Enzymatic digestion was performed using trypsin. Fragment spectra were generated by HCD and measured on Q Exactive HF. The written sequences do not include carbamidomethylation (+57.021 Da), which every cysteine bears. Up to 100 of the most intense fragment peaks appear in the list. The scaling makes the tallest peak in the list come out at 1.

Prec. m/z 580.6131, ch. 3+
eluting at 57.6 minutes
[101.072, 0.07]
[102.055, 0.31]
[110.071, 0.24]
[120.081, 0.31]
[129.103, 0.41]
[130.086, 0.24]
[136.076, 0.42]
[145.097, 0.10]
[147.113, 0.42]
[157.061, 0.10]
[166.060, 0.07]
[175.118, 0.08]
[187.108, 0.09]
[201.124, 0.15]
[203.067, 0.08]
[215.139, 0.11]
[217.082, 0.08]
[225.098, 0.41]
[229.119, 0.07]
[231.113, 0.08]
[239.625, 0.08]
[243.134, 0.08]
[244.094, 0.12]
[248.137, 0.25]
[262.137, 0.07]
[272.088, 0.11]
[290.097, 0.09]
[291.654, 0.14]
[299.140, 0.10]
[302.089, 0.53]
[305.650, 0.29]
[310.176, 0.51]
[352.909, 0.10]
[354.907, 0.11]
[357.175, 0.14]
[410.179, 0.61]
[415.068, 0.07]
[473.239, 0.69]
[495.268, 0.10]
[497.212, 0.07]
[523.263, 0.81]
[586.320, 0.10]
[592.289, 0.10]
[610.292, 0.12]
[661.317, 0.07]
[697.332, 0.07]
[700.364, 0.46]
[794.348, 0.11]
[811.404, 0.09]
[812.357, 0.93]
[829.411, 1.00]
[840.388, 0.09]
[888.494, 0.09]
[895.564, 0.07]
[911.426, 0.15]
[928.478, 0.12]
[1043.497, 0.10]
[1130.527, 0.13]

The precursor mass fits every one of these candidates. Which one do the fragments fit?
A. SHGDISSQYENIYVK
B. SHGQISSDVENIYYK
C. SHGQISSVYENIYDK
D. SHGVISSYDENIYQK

Choice B, SHGQISSDVENIYYK. Per candidate, the matched b and y ions number 5 for A, 18 for B, 10 for C and 2 for D.

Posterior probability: 0.99
Fragment annotation: 101.072 [imm. Q] | 102.055 [imm. E] | 110.071 [imm. H] | 129.103 [y1-H2O] | 130.086 [y1-NH3] | 136.076 [imm. Y] | 147.113 [y1] | 201.124 [int(IS)] | 203.067 [int(SD)] | 225.098 [b2] | 229.119 [int(VE)] | 244.094 [int(EN)] | 262.137 [b5(2+)] | 272.088 [int(SSD-H2O)] | 290.097 [int(SSD)] | 305.650 [b6(2+)] | 310.176 [y2] | 357.175 [int(ENI)] | 410.179 [b4] | 473.239 [y3] | 495.268 [a5] | 523.263 [b5] | 586.320 [y4] | 592.289 [b6-H2O] | 610.292 [b6] | 697.332 [b7] | 700.364 [y5] | 794.348 [b8-H2O] | 811.404 [y6-H2O] | 812.357 [b8] | 829.411 [y6] | 911.426 [b9] | 928.478 [y7] | 1043.497 [y8] | 1130.527 [y9]